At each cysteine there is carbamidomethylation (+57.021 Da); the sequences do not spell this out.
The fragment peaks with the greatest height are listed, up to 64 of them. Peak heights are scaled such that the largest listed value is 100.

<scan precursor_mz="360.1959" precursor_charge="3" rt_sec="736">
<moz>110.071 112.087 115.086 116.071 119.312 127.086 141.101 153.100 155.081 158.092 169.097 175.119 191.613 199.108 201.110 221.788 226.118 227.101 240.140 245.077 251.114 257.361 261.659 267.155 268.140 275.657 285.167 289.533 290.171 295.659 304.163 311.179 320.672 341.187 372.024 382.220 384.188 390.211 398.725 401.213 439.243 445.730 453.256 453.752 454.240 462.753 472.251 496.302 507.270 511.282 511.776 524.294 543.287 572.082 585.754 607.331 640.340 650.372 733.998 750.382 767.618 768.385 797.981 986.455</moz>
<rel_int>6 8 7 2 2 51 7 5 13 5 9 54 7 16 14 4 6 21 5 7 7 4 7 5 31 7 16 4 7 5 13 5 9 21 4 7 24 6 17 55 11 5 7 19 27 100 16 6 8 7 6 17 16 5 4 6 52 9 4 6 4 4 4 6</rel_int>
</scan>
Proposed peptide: GPQRPAAPER
Probability: 99%
Mods: none | Monoisotopic mass: 1077.5679 Da | Intensity explained: 75% | Bonds covered: 9 of 9 | Neutral mass: 1077.566 Da
Labelled peaks:
- 175.119: y_1
- 304.163: y_2
- 401.213: y_3
- 201.110: y_3++
- 472.251: y_4
- 543.287: y_5
- 640.340: y_6
- 320.672: y_6++
- 398.725: y_7++
- 462.753: y_8++
- 511.282: y_9++
- 341.187: y_9+++
- 155.081: b_2
- 439.243: b_4
- 607.331: b_6
- 158.092: y_1-NH3
- 384.188: y_3-NH3
- 454.240: y_4-H2O
- 390.211: y_7-NH3++
- 453.752: y_8-H2O++
- 295.659: b_6-NH3++
- 127.086: a_2
- 141.101: int. PA-CO
- 169.097: int. PA
- 199.108: int. PE-CO
- 226.118: int. PQ
- 227.101: int. PE
- 285.167: int. QR
- 382.220: int. PQR
- 453.256: int. QRPA
- 112.087: immonium R-NH3

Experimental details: Sample conditions: run type: standard. Fragmentation technique: HCD. Origin: chemical peptide synthesis.